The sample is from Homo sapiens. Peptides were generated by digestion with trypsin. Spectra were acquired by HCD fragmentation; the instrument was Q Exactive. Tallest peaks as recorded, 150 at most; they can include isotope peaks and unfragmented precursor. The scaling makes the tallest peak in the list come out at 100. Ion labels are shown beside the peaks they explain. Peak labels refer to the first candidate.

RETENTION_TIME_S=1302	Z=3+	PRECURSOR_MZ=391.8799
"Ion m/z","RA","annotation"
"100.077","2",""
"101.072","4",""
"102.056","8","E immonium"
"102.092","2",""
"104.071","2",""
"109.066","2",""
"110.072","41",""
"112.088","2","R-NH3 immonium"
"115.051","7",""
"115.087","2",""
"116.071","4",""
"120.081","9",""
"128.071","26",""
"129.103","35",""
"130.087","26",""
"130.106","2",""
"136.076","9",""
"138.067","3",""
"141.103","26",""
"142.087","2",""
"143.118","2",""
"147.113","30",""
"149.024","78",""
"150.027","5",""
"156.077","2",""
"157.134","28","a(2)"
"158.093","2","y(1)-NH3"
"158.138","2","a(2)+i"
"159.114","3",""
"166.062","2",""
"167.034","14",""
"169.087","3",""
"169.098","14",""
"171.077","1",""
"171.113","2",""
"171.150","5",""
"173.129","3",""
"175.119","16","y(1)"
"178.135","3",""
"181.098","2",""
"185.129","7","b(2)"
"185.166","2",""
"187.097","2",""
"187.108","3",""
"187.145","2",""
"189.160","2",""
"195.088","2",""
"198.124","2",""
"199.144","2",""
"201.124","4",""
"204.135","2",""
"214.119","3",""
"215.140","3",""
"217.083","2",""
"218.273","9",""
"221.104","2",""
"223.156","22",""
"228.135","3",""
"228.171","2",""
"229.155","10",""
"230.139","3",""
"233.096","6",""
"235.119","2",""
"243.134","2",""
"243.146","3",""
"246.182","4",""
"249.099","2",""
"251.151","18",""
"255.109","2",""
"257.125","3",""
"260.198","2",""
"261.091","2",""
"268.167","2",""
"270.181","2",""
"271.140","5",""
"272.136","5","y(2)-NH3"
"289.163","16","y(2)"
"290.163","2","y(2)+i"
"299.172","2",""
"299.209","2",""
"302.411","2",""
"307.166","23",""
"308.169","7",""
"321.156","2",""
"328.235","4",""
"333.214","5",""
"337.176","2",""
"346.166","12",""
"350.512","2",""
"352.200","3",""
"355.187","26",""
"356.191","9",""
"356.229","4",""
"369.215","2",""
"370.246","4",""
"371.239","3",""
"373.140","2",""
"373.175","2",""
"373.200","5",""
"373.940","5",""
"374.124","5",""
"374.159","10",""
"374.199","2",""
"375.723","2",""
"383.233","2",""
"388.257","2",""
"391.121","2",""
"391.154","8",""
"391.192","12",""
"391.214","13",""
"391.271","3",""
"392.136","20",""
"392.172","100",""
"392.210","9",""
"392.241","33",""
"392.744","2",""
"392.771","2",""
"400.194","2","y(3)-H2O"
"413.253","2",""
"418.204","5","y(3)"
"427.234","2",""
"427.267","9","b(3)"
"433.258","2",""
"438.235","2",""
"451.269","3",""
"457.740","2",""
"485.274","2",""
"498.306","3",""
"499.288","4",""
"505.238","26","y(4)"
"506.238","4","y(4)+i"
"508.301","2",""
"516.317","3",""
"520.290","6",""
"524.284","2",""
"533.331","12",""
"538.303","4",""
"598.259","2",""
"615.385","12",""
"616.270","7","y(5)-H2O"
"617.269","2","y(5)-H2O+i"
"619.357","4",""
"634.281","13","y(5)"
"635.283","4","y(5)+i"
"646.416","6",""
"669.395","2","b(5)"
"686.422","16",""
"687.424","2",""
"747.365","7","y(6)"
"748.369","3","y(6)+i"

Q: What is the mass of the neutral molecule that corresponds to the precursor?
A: Computed: 1172.618 Da. Method: (m/z − 1.00728) × 3.

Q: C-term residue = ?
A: Residue: arginine (R).

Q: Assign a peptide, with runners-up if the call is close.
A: ALK[GG]LESENR
Estimated probability: 99%

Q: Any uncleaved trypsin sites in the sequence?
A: None present.

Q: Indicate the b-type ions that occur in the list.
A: b2, b3 and b5.